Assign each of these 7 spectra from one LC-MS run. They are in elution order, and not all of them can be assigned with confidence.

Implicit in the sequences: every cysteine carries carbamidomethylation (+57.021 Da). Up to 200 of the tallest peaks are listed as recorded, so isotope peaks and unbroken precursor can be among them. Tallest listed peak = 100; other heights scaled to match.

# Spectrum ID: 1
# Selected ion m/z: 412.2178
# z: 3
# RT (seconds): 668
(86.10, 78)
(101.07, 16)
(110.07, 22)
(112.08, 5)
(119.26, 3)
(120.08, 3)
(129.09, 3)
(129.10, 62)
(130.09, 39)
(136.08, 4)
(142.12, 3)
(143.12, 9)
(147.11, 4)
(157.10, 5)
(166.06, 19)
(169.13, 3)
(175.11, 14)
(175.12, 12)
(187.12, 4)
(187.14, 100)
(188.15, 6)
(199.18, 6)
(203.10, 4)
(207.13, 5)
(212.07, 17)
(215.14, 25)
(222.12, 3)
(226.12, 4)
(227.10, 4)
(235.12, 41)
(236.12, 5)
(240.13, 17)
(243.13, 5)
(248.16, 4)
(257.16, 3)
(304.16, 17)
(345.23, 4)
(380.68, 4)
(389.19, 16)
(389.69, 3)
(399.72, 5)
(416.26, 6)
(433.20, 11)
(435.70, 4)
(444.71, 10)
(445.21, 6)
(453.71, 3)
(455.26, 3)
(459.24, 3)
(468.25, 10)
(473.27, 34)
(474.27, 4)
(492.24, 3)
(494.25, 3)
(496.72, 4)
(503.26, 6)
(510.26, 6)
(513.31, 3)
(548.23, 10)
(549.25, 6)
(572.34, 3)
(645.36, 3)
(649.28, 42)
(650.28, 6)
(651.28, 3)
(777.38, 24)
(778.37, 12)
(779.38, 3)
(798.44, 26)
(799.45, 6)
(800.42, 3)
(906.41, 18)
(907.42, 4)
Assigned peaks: 147.11 y1 +K, 248.16 y2 +T, 473.27 y4 +PQ, 572.34 y5 +V, 798.44 y7 +PE, 399.72 y7 2+, 468.25 y8 2+ +H, 203.10 b2 +TT, 494.25 b9 2+, 129.10 y1-H2O, 130.09 y1-NH3, 455.26 y4-H2O, 175.11 a2, 101.07 Imm-Q, 110.07 Imm-H, 474.27 y4 isotope, 799.45 y7 isotope
Best match: TTPHPEVPQTK
ID confidence: confident

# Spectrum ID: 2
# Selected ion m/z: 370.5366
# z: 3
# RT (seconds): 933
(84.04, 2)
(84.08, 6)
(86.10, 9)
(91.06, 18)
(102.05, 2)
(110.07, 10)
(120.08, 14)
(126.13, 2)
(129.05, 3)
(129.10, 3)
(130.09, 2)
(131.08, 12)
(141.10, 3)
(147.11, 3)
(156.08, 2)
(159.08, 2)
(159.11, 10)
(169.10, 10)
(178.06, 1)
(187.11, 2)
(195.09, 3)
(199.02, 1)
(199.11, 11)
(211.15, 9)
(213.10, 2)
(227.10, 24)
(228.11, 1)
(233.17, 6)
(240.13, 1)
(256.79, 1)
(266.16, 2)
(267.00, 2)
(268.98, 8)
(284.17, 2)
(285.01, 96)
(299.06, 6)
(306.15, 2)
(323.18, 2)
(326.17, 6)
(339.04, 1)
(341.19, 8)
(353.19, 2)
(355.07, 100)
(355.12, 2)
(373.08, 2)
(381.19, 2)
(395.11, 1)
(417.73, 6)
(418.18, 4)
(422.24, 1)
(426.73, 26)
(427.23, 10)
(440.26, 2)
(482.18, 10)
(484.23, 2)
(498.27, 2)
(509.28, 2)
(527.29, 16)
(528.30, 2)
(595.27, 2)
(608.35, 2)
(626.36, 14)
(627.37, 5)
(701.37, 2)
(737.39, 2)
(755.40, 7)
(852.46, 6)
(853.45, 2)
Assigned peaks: 147.11 y1 +K, 284.17 y2 +H, 341.19 y3 +G, 440.26 y4 +V, 527.29 y5 +S, 626.36 y6 +V, 755.40 y7 +E, 852.46 y8 +P, 426.73 y8 2+, 187.11 b2 +VS, 484.23 b5 +APE, 129.10 y1-H2O, 130.09 y1-NH3, 266.16 y2-H2O, 323.18 y3-H2O, 509.28 y5-H2O, 608.35 y6-H2O, 737.39 y7-H2O, 417.73 y8-H2O 2+, 169.10 b2-H2O, 240.13 b3-H2O, 159.11 a2, 326.17 internal-PEV, 381.19 internal-SVGH, 84.04 Imm-E-H2O, 84.08 Imm-K-NH3, 102.05 Imm-E, 110.07 Imm-H, 427.23 y8 2+ isotope, 528.30 y5 isotope, 627.37 y6 isotope
Best match: VSAPEVSVGHK
ID confidence: confident

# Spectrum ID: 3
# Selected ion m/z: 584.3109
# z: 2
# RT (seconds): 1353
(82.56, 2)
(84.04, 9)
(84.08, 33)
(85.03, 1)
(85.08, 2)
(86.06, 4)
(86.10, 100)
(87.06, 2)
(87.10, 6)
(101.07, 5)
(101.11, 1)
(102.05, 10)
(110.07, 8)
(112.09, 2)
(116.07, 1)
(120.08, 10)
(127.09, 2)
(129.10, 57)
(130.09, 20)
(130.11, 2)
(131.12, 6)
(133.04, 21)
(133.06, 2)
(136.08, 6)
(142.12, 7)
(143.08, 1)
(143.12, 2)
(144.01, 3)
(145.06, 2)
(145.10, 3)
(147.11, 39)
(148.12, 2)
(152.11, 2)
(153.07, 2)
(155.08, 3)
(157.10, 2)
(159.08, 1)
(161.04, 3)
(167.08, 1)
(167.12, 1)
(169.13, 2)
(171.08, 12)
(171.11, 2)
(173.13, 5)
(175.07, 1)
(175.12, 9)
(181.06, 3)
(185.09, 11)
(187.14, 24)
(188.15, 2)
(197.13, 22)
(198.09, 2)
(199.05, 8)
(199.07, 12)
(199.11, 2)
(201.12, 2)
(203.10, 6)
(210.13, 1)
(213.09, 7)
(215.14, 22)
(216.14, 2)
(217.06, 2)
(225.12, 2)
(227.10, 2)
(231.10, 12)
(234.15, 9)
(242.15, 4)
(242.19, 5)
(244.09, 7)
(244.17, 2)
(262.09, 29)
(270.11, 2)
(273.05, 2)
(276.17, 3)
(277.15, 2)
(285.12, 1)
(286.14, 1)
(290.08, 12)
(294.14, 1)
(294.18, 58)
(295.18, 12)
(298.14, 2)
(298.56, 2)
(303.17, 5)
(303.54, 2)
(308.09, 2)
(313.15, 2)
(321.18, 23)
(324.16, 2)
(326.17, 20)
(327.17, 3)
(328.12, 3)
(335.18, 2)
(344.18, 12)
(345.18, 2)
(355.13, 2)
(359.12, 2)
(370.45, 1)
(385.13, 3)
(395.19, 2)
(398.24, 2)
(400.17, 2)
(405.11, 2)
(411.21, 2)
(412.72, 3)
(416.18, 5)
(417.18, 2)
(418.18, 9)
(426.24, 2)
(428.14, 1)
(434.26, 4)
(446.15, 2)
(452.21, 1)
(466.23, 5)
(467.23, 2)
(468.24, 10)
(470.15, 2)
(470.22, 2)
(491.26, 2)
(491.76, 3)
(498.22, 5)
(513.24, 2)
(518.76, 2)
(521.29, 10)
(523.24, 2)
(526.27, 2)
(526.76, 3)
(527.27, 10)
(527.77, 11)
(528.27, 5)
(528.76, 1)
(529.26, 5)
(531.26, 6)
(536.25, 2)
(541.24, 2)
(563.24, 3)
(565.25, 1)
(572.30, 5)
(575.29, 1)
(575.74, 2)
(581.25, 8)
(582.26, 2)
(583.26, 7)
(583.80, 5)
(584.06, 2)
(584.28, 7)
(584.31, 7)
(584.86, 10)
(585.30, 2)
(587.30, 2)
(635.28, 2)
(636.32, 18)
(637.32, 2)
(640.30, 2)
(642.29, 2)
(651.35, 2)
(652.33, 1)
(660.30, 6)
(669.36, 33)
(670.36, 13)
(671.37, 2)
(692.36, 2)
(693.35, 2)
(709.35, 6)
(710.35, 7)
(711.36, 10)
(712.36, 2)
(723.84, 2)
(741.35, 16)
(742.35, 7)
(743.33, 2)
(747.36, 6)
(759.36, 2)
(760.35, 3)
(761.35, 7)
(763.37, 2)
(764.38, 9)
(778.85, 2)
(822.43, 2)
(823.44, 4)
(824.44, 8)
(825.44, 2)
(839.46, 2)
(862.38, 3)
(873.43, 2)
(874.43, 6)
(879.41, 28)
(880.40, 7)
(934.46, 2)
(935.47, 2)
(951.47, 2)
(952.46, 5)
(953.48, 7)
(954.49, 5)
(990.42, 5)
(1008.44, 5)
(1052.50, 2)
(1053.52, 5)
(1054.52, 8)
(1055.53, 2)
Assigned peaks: 147.11 y1 +K, 234.15 y2 +S, 321.18 y3 +S, 434.26 y4 +I, 521.29 y5 +S, 823.44 y8 +SKS, 216.14 b2 +KS, 129.10 y1-H2O, 130.09 y1-NH3, 935.47 y9-NH3, 468.24 y9-NH3 2+, 199.11 b2-NH3, 101.11 a1, 84.04 Imm-E-H2O, 84.08 Imm-K-NH3, 86.10 Imm-L/I, 102.05 Imm-E, 85.08 Imm-K-NH3 isotope, 87.10 Imm-L/I isotope, 130.11 y1-H2O isotope, 148.12 y1 isotope
Best match: KSESKSSISSK
ID confidence: possible

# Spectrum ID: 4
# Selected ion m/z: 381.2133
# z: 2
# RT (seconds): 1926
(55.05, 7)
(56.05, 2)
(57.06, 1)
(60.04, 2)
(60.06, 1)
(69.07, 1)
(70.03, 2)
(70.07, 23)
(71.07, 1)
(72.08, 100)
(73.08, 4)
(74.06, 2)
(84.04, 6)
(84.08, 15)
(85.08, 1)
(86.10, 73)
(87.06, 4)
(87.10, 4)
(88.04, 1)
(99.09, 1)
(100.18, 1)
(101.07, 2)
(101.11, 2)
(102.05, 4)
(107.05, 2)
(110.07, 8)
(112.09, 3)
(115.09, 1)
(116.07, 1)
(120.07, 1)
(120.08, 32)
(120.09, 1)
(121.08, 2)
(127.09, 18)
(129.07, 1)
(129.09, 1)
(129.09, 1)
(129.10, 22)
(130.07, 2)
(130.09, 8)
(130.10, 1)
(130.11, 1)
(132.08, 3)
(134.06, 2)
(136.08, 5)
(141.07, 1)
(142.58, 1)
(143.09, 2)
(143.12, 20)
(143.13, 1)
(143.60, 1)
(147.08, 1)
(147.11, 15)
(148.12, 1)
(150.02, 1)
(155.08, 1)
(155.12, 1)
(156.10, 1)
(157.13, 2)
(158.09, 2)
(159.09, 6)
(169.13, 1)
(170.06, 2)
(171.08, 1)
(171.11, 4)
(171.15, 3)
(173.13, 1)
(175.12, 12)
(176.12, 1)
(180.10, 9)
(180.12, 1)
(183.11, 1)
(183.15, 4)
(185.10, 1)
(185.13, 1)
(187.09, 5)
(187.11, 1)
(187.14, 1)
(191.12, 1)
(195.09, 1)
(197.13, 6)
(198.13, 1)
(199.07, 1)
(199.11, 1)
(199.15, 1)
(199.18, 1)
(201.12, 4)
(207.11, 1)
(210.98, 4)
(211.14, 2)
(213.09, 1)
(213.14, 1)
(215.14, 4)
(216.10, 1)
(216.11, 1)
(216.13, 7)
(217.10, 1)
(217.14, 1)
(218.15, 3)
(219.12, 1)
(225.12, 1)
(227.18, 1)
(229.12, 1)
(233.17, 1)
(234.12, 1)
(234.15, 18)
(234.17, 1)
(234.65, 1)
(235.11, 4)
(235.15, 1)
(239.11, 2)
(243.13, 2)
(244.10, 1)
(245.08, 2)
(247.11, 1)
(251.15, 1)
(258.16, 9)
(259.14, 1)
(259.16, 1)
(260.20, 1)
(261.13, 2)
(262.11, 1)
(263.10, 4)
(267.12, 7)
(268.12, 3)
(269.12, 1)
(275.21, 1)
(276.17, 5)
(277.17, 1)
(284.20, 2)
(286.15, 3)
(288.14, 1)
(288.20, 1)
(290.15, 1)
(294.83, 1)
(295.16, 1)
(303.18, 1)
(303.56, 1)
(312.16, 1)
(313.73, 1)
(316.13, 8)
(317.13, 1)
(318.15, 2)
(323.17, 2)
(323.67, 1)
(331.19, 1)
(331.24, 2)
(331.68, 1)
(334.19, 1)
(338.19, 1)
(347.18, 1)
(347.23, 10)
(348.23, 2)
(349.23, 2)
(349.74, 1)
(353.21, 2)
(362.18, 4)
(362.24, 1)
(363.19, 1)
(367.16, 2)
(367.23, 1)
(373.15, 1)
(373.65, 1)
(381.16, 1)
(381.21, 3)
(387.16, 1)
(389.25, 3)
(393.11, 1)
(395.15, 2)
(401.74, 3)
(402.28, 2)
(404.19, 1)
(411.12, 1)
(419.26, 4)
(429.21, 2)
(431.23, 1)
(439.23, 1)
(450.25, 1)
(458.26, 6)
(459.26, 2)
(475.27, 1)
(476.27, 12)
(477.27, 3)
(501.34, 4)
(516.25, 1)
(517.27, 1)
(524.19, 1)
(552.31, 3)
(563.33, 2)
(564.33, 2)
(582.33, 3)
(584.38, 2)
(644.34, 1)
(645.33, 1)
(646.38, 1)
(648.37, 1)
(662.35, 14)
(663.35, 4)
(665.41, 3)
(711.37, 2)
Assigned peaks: no ion series assigned
Best match: no reliable match

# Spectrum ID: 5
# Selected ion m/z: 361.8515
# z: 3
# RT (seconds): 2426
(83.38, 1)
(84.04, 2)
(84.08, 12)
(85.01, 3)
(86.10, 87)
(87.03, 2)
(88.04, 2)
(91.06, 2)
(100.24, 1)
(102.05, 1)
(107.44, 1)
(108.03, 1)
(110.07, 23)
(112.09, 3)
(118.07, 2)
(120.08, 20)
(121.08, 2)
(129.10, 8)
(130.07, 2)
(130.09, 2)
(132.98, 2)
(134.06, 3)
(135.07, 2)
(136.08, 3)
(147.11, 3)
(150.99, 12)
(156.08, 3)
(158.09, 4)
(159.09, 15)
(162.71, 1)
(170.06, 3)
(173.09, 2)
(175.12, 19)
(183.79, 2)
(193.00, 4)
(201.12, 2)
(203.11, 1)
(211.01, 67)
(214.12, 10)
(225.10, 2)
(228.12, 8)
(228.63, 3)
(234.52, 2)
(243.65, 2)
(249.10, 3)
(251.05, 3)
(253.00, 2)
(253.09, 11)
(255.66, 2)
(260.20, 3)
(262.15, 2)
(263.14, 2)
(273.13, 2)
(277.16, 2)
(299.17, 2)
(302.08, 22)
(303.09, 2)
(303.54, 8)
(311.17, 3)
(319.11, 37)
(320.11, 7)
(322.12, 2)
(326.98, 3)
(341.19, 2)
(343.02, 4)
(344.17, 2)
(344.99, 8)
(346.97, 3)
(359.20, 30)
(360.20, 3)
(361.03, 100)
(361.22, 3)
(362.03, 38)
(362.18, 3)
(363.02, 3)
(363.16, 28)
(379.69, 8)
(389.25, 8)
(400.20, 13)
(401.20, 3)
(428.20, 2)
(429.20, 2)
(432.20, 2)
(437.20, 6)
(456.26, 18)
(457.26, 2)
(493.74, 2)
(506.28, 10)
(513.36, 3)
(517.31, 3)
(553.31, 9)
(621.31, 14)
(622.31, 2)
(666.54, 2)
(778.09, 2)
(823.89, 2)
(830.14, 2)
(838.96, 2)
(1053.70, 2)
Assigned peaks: 175.12 y1 +R, 262.15 y2 +S, 359.20 y3 +P, 456.26 y4 +P, 228.63 y4 2+, 553.31 y5 +P, 277.16 y5 2+, 214.12 b2 +VN, 400.20 b3 +W, 158.09 y1-NH3, 341.19 y3-H2O, 112.09 Imm-R-NH3, 159.09 Imm-W, 360.20 y3 isotope, 401.20 b3 isotope, 457.26 y4 isotope
Best match: VNWMPPPSR
ID confidence: confident

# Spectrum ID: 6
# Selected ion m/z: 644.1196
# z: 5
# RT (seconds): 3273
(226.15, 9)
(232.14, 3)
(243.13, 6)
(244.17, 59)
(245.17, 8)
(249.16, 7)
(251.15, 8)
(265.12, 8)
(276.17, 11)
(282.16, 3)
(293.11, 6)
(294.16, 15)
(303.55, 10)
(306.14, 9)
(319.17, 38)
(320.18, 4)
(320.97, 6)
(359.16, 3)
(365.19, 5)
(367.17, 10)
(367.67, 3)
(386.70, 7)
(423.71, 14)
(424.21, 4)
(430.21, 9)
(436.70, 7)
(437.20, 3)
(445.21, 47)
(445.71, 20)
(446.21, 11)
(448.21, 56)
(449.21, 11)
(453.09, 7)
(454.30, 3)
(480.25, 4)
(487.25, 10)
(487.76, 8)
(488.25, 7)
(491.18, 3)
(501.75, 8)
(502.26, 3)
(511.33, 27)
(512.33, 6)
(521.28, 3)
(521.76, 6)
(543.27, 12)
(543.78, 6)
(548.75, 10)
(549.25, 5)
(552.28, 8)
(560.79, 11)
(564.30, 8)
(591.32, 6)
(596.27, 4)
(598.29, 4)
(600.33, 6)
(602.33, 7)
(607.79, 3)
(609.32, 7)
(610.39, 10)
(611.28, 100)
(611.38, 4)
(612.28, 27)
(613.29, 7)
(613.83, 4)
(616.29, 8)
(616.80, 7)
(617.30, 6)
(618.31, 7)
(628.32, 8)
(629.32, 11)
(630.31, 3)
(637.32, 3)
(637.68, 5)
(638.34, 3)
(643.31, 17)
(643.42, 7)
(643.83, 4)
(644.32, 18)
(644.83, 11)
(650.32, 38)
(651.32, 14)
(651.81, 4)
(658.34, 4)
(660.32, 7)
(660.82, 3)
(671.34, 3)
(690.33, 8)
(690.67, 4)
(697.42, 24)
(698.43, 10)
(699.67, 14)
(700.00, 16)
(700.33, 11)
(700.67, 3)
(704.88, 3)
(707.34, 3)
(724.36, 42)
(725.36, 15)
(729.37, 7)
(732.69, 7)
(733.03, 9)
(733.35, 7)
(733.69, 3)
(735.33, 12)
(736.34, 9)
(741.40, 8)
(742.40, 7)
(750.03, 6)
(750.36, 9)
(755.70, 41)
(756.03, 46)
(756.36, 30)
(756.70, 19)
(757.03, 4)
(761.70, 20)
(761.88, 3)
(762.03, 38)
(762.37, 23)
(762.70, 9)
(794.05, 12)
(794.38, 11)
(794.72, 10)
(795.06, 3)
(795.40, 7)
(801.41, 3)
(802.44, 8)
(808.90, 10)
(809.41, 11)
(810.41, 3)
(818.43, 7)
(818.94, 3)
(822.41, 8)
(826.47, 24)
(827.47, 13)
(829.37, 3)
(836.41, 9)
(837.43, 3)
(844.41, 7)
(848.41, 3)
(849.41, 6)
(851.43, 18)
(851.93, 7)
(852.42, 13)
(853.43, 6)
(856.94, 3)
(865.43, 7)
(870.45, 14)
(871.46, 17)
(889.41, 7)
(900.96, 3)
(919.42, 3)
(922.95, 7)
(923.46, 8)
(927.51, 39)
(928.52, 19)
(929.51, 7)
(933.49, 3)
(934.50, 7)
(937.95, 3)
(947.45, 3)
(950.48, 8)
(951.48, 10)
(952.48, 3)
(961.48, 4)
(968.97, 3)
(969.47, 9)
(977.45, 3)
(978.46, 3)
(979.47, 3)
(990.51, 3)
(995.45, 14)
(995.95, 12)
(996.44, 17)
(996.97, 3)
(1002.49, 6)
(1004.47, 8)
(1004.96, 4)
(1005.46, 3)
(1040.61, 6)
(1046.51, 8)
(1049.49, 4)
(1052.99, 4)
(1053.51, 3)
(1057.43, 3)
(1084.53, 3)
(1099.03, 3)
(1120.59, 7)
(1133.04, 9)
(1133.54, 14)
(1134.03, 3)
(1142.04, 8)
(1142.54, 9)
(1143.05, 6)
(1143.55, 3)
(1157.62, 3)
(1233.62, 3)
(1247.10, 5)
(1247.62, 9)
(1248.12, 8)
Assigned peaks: 232.14 y2 +GR, 319.17 y3 +S, 448.21 y4 +E, 611.28 y5 +Y, 306.14 y5 2+, 724.36 y6 +L, 934.50 y8 +PL, 851.43 y15 2+, 762.03 y21 3+, 276.17 b2 +FK, 591.32 b5 +DSI, 564.30 b10 2+, 613.83 b11 2+ +V, 671.34 b12 2+ +D, 968.97 b18 2+, 699.67 b19 3+ +C, 732.69 b20 3+ +V, 1142.04 b21 2+ +S, 761.70 b21 3+, 794.05 b22 3+ +P, 1247.10 b23 2+ +L, 430.21 y4-H2O, 707.34 y6-NH3, 487.25 b9-NH3 2+, 1133.04 b21-H2O 2+, 1133.54 b21-NH3 2+, 294.16 internal-GHV, 365.19 internal-QVH, 320.18 y3 isotope, 487.76 b9-NH3 2+ isotope, 488.25 b9-NH3 2+ 2nd isotope, 612.28 y5 isotope, 613.29 y5 2nd isotope, 700.00 b19 3+ isotope, 725.36 y6 isotope, 733.03 b20 3+ isotope, 762.37 y21 3+ isotope, 762.70 y21 3+ 2nd isotope, 794.38 b22 3+ isotope, 794.72 b22 3+ 2nd isotope, 851.93 y15 2+ isotope, 1142.54 b21 2+ isotope, 1143.05 b21 2+ 2nd isotope, 1143.55 b21 2+ 3rd isotope
Best match: FKDSIQTLGHVDSSGQVHCVSPLLYESGR
ID confidence: confident

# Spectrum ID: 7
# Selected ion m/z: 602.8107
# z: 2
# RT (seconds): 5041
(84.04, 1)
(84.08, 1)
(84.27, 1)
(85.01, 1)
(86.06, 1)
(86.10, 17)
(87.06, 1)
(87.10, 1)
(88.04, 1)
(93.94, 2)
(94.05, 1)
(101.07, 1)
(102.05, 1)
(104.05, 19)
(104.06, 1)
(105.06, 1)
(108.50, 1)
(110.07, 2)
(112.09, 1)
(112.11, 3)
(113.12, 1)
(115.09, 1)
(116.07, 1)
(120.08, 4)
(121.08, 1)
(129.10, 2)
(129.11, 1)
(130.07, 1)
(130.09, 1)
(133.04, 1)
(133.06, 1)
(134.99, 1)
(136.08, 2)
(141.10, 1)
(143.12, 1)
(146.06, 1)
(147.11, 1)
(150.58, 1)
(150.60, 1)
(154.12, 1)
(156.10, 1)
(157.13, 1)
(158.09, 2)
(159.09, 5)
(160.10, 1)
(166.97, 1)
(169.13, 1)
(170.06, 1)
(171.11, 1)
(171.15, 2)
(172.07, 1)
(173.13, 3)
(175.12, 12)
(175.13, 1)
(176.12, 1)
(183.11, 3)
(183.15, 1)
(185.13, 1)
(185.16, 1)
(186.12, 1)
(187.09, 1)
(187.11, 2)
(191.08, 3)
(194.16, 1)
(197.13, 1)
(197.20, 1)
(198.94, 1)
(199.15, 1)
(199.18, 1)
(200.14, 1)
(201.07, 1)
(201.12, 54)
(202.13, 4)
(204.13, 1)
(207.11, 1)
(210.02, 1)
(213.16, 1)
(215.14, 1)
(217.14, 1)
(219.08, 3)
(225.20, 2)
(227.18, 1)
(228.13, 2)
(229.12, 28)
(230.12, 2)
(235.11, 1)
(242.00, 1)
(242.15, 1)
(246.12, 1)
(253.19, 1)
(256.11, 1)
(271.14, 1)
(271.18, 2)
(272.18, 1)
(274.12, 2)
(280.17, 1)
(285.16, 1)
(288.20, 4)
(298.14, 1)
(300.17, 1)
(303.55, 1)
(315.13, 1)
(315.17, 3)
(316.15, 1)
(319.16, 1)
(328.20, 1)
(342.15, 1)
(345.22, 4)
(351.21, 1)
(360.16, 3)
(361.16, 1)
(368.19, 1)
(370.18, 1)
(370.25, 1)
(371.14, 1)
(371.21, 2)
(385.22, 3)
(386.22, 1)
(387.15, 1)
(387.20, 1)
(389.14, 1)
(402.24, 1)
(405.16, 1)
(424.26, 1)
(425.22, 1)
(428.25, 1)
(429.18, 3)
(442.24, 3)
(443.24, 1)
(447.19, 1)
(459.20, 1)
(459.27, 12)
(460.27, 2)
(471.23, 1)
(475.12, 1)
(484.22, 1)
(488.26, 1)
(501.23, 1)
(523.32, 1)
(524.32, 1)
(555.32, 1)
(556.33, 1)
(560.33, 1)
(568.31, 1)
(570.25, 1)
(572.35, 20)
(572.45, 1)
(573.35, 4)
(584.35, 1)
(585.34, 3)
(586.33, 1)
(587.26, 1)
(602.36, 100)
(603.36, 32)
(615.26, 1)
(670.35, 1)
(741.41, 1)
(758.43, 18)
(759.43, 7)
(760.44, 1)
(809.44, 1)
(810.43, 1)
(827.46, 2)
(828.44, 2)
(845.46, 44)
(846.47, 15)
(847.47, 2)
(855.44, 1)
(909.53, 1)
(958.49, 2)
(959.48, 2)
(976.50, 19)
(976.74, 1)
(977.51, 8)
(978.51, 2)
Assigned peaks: 175.12 y1 +R, 288.20 y2 +I, 345.22 y3 +G, 459.27 y4 +N, 572.35 y5 +I, 758.43 y6 +W, 845.46 y7 +S, 976.50 y8 +M, 229.12 b2 +DL, 360.16 b3 +M, 447.19 b4 +S, 158.09 y1-NH3, 271.18 y2-NH3, 328.20 y3-NH3, 442.24 y4-NH3, 555.32 y5-NH3, 741.41 y6-NH3, 371.21 y6-NH3 2+, 827.46 y7-H2O, 828.44 y7-NH3, 958.49 y8-H2O, 959.48 y8-NH3, 342.15 b3-H2O, 429.18 b4-H2O, 615.26 b5-H2O, 88.04 a1, 201.12 a2, 143.12 internal-GI-CO, 171.11 internal-GI, 172.07 internal-NG, 191.08 internal-MS-CO, 200.14 internal-IN-CO, 201.07 internal-MS-H2O, 219.08 internal-MS, 228.13 internal-IN, 246.12 internal-SW-CO, 256.11 internal-SW-H2O, 272.18 internal-WI-CO, 274.12 internal-SW, 285.16 internal-ING, 300.17 internal-WI, 387.15 internal-MSW-H2O, 387.20 internal-SWI, 405.16 internal-MSW, 471.23 internal-WING, 86.10 Imm-L/I, 87.06 Imm-N, 104.05 Imm-M, 112.09 Imm-R-NH3, 129.11 Imm-R, 159.09 Imm-W, 87.10 Imm-L/I isotope, 105.06 Imm-M isotope, 160.10 Imm-W isotope, 176.12 y1 isotope, 202.13 a2 isotope, 230.12 b2 isotope, 361.16 b3 isotope, 443.24 y4-NH3 isotope, 460.27 y4 isotope, 556.33 y5-NH3 isotope, 573.35 y5 isotope, 759.43 y6 isotope, 760.44 y6 2nd isotope, 846.47 y7 isotope, 847.47 y7 2nd isotope, 977.51 y8 isotope, 978.51 y8 2nd isotope
Best match: DLMSWINGIR
ID confidence: confident

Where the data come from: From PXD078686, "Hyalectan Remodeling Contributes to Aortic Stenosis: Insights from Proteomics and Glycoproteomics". Origin (species): Homo sapiens. Recorded for this sample: material: aortic valve leaflet; extract: 4 M guanidine hydrochloride extract (core matrisome), deglycosylated. The proteins underwent trypsin digestion. Instrument used: Q Exactive HF. Fragmentation used: HCD.